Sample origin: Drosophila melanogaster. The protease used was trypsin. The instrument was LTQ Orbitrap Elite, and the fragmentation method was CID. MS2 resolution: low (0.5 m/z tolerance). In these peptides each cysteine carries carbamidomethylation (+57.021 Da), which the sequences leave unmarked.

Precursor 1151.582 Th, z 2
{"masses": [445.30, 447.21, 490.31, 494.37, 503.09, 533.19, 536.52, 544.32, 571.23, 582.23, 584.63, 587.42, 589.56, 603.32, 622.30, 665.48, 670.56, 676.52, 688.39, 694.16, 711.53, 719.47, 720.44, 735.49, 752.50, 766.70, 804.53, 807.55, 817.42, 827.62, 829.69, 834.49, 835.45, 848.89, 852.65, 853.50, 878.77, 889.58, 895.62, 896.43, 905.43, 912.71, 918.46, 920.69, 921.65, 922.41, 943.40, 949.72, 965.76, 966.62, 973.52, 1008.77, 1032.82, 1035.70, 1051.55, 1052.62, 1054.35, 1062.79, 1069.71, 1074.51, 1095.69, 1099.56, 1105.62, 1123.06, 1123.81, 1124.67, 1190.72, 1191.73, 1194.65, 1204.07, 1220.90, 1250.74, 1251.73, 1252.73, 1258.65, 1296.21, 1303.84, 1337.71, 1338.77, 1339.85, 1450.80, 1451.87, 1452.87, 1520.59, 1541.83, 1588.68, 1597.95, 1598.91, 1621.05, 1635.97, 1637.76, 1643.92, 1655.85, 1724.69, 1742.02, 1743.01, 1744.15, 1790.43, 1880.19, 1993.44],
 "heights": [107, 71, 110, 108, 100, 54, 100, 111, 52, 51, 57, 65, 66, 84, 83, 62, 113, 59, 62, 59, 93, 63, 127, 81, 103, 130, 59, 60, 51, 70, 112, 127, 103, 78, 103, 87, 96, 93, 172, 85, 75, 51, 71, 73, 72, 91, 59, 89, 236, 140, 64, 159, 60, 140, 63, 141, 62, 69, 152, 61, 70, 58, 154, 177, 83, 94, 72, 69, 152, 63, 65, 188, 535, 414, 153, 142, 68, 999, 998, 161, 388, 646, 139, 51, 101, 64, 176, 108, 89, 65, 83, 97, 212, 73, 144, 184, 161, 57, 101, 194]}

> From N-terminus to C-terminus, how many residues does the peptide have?
Number of residues: 21.

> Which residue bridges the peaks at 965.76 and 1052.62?
Measured gap 86.86 versus residue mass 87.03: a match to serine (S).

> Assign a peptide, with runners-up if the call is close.
1. INFDASGFISGANIETYLLEK | 0.99

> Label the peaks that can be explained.
b4 = 490.31, b5-NH3 = 544.32, y5 = 665.48, b7-NH3 = 688.39, y6 = 766.70, b8-H2O = 834.49, b8 = 852.65, y7 = 895.62, y7 M+1 = 896.43, b9 = 965.76, b9 M+1 = 966.62, y8 = 1008.77, b10-NH3 = 1035.70, b10 = 1052.62, y9-NH3 = 1105.62, y11 = 1250.74, y12 = 1337.71, y12 M+1 = 1338.77, y13 = 1450.80, y14 = 1597.95, y14 M+1 = 1598.91, b16 = 1637.76, y16 = 1742.02, y16 M+1 = 1743.01

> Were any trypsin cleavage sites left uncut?
The peptide contains none.

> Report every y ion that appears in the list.
y5, y6, y7, y8, y11, y12, y13, y14 and y16.